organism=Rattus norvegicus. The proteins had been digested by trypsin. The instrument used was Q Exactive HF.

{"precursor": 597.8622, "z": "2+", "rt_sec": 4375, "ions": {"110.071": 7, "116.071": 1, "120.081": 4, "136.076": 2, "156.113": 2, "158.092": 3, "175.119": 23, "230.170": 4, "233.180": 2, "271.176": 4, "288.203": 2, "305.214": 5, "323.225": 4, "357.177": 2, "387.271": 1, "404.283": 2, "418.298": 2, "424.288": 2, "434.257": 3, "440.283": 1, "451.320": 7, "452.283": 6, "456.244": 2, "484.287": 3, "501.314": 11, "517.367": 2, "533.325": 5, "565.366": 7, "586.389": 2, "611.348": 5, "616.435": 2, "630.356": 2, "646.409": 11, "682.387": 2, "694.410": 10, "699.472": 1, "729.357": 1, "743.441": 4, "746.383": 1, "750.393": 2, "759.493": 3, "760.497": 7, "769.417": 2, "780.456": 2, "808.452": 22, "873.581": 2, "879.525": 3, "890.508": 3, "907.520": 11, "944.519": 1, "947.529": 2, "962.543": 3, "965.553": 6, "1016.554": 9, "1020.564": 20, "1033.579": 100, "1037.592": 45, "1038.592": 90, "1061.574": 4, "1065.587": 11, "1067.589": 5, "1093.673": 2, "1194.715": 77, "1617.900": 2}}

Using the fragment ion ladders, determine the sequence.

Precursor m/z 597.8622, charge 2+, neutral mass 1193.710 Da.

y ions: C-terminus first, starting mass water plus a proton (19.018):
y1 175.119: +156.101 = R
y2 288.203: +113.084 = L/I
y3 387.271: +99.068 = V
y5 630.356: +243.085 = a gap that could be D + Q, or E + N, or G + W
y6 743.441: +113.085 = L/I
Last y ion to whole peptide (MH+): 451.28 = F with the terminal +304.21

b ions: N-terminus first, starting mass one proton (1.007):
b1 452.283: +451.276 = F with the terminal +304.21
b2 565.366: +113.083 = L/I
b4 808.452: +243.086 = a gap that could be D + Q, or E + N, or G + W
b5 907.520: +99.068 = V
How far from the last b ion to MH+ minus water? 269.19 = a gap that could be L/I + R

These singly charged ions give only part of the sequence: (+304.21)-FL{243.086}VLR. Each L may be isoleucine.

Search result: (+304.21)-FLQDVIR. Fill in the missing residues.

243.086: QD, 243.086 by calculation
Total: 1193.709 Da calculated, 1193.710 Da from the precursor.

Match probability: 0.95
Peak annotations: 175.12 = y1, 288.20 = y2, 387.27 = y3, 630.36 = y5, 743.44 = y6, 452.28 = b1, 565.37 = b2, 808.45 = b4, 907.52 = b5, 158.09 = y1-NH3, 271.18 = y2-NH3, 484.29 = y4-H2O, 424.29 = a1, 780.46 = a4, 879.53 = a5, 1194.72 = p, 120.08 = F immonium, 305.21 = whole tag
Looks chimeric with: (+304.21)-EVLLLM(+15.99)SAC(+57.02)K(+304.21), charge 3, m/z 596.68; its peaks: 451.32 = y1, 533.33 = b2, 611.35 = y2, 646.41 = b3, 682.39 = y3, 759.49 = b4, 769.42 = y4